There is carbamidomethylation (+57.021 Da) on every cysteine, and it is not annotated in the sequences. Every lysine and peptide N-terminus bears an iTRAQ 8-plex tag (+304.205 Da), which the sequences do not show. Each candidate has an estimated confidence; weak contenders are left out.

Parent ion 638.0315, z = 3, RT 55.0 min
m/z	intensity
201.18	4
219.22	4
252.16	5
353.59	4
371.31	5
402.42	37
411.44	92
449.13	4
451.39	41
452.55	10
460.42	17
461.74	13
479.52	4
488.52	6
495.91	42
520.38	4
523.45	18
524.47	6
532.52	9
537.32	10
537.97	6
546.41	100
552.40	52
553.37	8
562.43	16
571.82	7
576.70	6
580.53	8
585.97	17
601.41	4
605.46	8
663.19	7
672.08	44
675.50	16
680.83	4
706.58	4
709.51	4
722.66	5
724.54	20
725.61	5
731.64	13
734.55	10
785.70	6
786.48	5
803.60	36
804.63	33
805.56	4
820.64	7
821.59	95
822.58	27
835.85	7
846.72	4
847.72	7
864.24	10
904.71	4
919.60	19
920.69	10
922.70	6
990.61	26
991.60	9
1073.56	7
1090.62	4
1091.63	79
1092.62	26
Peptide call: GSILEDATPTATK [0.99]
Mods: only the fixed ones
Formula: C69[13C]14H142N20[15N]2O28
Calculated monoisotopic mass: 1911.0774 Da
Bonds covered: 8 of 12
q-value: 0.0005
Protein match: Signal-induced proliferation-associated 1 like 3 (Sipa1l3, F1LYG2)
Order taken from the database: G1-I3, E5-D6, T10-A11
Fragment matches:
546.41 → b8^2+
821.59 → y5
411.44 → y5^2+
1091.63 → b8
552.40 → y2
672.08 → b11-18^2+
495.91 → b7^2+
451.39 → y1
803.60 → y5-18
822.58 → y5 M+1
1092.62 → b8 M+1
990.61 → b7
724.54 → y4
919.60 → b6
460.42 → b6^2+
585.97 → b9-18^2+
675.50 → b4
562.43 → b3
731.64 → b12^2+
461.74 → y6^2+
920.69 → b6 M+1
537.32 → b8-18^2+
452.55 → y1 M+1
991.60 → b7 M+1
553.37 → y2 M+1
605.46 → y3-18
922.70 → y6
725.61 → y4 M+1
706.58 → y4-18

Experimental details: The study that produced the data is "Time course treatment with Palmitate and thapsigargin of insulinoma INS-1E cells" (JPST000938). The sample is from Rattus rattus. Peptides were generated by digestion with trypsin. How were the spectra acquired? On LTQ Orbitrap Velos, using CID. MS2 resolution: low (0.5 m/z tolerance).